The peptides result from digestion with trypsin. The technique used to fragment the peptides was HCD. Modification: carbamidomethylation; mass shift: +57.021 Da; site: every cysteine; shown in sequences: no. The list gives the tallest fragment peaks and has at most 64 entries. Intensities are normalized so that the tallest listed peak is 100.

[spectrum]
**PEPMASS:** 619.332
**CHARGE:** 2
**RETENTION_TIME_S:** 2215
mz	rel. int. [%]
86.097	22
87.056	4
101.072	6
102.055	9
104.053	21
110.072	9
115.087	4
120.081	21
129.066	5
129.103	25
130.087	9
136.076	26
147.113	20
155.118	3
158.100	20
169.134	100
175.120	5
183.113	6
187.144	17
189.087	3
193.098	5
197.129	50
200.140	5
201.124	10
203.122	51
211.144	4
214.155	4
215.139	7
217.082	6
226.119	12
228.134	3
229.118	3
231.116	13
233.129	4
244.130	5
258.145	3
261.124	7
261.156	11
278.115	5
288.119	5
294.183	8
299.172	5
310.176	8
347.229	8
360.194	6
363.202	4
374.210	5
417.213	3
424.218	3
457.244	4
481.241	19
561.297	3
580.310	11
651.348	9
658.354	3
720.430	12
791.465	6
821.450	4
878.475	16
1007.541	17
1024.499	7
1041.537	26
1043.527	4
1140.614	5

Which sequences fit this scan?
PVYGGLAVGYNK (0.90)

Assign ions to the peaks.
imm L/I: 86.10
imm N: 87.06
y1-H2O: 129.10
y1-NH3: 130.09
imm Y: 136.08
y1: 147.11
a2: 169.13
b2: 197.13
internal-GGL: 228.13
y2-NH3: 244.13
y2: 261.16
internal-YN: 278.12
internal-GGLA: 299.17
b3: 360.19
y7-NH3(2+): 374.21
b4: 417.21
y3: 424.22
y4: 481.24
y5: 580.31
y6: 651.35
b7: 658.35
y8: 821.45
y9: 878.48
y10: 1041.54
y11: 1140.61
Probable co-eluting peptide: MVSEAPYITVK/2 at m/z 619.33, with b2 231.12, y3 347.23, y6 720.43, y7 791.47, y9 1007.54